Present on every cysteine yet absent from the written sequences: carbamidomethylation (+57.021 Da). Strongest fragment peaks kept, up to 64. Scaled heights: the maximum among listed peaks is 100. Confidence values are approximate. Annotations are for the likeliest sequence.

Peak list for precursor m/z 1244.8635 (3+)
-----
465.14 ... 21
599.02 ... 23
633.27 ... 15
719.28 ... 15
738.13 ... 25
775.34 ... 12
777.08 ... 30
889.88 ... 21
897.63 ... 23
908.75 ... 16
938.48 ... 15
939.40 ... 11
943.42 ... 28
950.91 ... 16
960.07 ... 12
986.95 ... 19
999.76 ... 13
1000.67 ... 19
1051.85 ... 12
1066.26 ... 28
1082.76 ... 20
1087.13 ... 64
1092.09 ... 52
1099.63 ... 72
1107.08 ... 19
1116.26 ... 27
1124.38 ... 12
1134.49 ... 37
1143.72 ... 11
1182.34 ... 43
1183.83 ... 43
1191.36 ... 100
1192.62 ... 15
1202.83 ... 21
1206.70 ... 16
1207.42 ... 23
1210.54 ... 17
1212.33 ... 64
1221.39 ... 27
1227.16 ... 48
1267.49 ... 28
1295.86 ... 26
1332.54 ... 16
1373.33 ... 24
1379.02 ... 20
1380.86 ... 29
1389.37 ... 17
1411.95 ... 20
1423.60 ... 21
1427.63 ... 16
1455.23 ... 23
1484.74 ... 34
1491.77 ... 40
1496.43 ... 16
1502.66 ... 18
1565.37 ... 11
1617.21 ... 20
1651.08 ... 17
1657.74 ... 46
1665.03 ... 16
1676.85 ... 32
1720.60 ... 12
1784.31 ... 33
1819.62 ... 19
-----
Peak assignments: 775.34 -> y7; 938.48 -> y8 +Y; 1124.38 -> y10 +SV; 1221.39 -> y11 +P; 719.28 -> y13++ +DT; 777.08 -> y14++ +D; 1051.85 -> y19++; 908.75 -> b16++; 1143.72 -> y21-H3PO4++; 1617.21 -> y29-H3PO4++; 943.42 -> b9-NH3; 1332.54 -> b12-NH3; 1099.63 -> b20-H3PO4++; 1207.42 -> b22-H3PO4++; 1192.62 -> y21++ or a11; 1212.33 -> parent-H3PO4+++
Candidate sequences:
1. SLNSDVSCPFLES(+79.97)DLAYSDDDTPSVYENGLSQK (confidence 25%)
2. S(+79.97)LNSDVSCPFLESDLAYSDDDTPSVYENGLSQK (confidence 20%)
3. SLNSDVSCPFLESDLAYS(+79.97)DDDTPSVYENGLSQK (confidence 15%)
4. SLNSDVS(+79.97)CPFLESDLAYSDDDTPSVYENGLSQK (confidence 10%)
Localization is not certain.
Observed mass: 3731.569 Da

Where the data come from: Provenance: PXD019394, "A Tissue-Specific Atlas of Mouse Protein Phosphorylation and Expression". The biological material was derived from Mus musculus. Sample conditions: run type: fraction series; material: testis; extract: phosphopeptides, SCX-IMAC enrichment; fraction: 3. Proteins were cut into peptides with trypsin. Which instrument and fragmentation? LTQ Orbitrap and CID. Low-resolution MS/MS; allow 0.5 m/z on fragment masses.